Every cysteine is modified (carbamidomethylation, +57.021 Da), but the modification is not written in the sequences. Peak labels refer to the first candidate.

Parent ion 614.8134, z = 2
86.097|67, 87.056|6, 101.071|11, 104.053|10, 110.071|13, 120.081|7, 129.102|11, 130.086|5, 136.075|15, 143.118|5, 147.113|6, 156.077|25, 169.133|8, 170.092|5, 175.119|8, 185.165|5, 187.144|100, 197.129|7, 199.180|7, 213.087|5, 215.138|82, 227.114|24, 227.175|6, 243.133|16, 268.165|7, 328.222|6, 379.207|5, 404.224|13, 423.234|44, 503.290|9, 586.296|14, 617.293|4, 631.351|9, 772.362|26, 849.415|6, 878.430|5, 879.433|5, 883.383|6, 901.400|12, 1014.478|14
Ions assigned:
187.144	a2
215.138	b2
86.097	Imm-L/I
423.234	y4
772.362	y7
156.077	y1
227.114	y2
243.133	internal LE
136.075	Imm-Y
586.296	y5
1014.478	y9
110.071	Imm-H
901.400	y8
268.165	internal PVA
197.129	b2-H2O
199.180	internal LL-CO
328.222	b3
883.383	y8-H2O
227.175	internal LL
Sequence: TLLEGEYPVAH
Probability correct: 99%
PTMs: none
Monoisotopic mass: 1227.6136 Da
Share of listed intensity explained: 77%
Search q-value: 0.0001
From protein: FAD Malate-dehydrogenase (MDH-FAD) (TGGT1_288500, S7VY67)
Neutral mass: 1227.612 Da

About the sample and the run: Source species: Toxoplasma gondii GT1. Digestion protease: trypsin. The mass spectrometer was Q Exactive Plus.